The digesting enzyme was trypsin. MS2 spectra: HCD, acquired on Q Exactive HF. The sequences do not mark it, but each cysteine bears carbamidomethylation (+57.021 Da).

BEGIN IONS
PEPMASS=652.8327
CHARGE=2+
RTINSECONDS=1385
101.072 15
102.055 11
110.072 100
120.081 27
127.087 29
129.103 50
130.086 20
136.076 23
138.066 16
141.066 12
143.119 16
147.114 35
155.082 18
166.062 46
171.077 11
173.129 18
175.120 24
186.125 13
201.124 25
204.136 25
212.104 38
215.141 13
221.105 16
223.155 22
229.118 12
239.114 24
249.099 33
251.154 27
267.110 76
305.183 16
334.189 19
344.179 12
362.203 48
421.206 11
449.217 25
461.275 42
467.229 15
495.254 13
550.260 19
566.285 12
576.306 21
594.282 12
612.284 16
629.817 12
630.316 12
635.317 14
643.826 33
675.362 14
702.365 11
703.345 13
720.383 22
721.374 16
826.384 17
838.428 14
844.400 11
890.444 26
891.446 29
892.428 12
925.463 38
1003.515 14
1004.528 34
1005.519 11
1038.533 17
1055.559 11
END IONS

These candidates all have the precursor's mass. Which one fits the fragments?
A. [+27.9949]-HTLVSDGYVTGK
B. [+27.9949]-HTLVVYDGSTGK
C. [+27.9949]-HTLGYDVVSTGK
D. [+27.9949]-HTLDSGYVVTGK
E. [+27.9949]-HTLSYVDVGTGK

It is E, [+27.9949]-HTLSYVDVGTGK. b and y ion matches: 9 for A, 8 for B, 7 for C, 8 for D and 14 for E.

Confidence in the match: 90%
Peak assignments: immonium H at 110.072, b2 at 267.110, y1-H2O at 129.103, y4 at 362.203, b1 at 166.062, y5 at 461.275, y9 at 925.463, y1 at 147.114, b2-H2O at 249.099, prec-H2O 2+ at 643.826, int. LS at 201.124, y2 at 204.136, b4-H2O at 449.217, a2 at 239.114, immonium Y at 136.076, y6 at 576.306, y1-NH3 at 130.086, int. LS-CO at 173.129, y10 at 1038.533, b7-H2O at 826.384, b5-H2O at 612.284, y3 at 305.183, a1 at 138.066, b4 at 467.229, y8 at 838.428, y7 at 675.362, int. TL at 215.141, y2-H2O at 186.125, b7 at 844.400